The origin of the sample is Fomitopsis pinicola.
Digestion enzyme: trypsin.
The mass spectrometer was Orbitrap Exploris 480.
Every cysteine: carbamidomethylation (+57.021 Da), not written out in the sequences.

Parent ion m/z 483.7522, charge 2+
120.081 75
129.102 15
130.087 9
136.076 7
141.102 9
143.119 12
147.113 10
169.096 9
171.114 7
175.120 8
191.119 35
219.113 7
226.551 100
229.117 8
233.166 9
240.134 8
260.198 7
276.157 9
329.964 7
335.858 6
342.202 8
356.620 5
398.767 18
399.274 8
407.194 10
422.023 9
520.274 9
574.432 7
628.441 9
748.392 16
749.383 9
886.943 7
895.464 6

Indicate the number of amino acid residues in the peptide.
The peptide has 8 residues.

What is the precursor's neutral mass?
It comes to 965.490 Da, via (m/z − 1.00728) × 2.

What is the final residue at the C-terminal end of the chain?
It is lysine (K).

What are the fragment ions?
120.081 (immonium F); 129.102 (y1-H2O); 130.087 (y1-NH3); 147.113 (y1); 191.119 (a2); 219.113 (b2); 276.157 (y2); 342.202 (internal-DLL); 407.194 (y3); 520.274 (y4); 748.392 (y6); 895.464 (y7)

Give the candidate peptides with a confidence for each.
{"AFDLLMEK": "99%"}

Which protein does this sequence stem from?
Actin-like ATPase domain-containing protein (DAEQUDRAFT_674843, A0A165N4L9, Daedalea quercina), residues 70 to 77; number of other genes with the same peptide: 2.

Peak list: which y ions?
y1, y2, y3, y4, y6 and y7.

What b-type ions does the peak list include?
b2.